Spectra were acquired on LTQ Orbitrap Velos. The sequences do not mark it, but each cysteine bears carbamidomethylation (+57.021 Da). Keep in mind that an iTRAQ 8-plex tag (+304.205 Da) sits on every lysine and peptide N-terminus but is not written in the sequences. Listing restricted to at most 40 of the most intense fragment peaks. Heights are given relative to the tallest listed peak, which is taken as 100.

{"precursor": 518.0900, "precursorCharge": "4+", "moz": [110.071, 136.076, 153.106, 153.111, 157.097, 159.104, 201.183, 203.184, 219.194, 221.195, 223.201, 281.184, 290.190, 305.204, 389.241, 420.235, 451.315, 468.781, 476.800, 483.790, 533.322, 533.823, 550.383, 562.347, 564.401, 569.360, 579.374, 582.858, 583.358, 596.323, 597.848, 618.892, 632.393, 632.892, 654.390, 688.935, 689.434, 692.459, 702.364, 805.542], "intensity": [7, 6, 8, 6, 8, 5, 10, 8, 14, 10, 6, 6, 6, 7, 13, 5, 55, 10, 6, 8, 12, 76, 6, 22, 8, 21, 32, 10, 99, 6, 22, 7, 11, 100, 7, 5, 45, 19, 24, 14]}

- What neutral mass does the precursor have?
  2068.331 Da, which is the difference m/z − 1.00728 multiplied by 4.

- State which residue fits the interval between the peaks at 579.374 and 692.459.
  That is a gap of 113.085, so it matches leucine or isoleucine (L/I) (residue mass 113.084).

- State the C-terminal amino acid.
  That is lysine (K).

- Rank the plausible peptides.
  KSGANVVLIQK
ID confidence: probable, 90%
Alternative assignments: -

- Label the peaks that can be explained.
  {"y2++": 290.190, "y1": 451.315, "b4++": 476.800, "b5++": 533.823, "y2-NH3": 562.347, "y2": 579.374, "b6++": 583.358, "b7++": 632.892, "b8++": 689.434, "y3": 692.459, "y4": 805.542}

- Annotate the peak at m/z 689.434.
  You are looking at b8++ at m/z 689.434, which corresponds to the first 8 residues (KSGANVVL), charge 2+.

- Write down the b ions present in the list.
  b4, b5, b6, b7 and b8.